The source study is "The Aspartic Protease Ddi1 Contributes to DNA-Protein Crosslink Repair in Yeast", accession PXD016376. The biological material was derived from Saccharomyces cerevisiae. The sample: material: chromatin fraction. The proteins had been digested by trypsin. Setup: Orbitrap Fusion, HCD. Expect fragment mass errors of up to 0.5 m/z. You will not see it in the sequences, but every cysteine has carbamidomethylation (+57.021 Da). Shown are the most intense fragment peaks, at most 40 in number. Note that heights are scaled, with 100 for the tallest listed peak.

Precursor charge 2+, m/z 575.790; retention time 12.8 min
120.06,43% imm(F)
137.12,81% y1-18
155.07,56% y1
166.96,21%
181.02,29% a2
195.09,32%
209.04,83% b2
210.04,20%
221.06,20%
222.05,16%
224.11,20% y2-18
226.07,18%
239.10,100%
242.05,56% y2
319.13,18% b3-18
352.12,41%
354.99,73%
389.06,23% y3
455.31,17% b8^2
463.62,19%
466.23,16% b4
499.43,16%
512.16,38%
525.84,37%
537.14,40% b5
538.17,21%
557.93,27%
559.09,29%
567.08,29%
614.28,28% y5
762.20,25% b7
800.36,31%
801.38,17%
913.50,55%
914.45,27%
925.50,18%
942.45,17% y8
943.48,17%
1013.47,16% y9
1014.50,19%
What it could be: {"HAQEAPQFSK[Label:13C(6)15N(2)]": "99%"}
PTMs: a heavy SILAC label on K10
Calculated mass: 1149.5658 Da
Matched intensity: 43%
Bond coverage: 7 of 9
From protein: Protein FMP52, mitochondrial (FMP52, P40008)
Organism: Saccharomyces cerevisiae
Neutral mass: 1149.565 Da
Residues the ladder does not order: Q3-E4, P6-Q7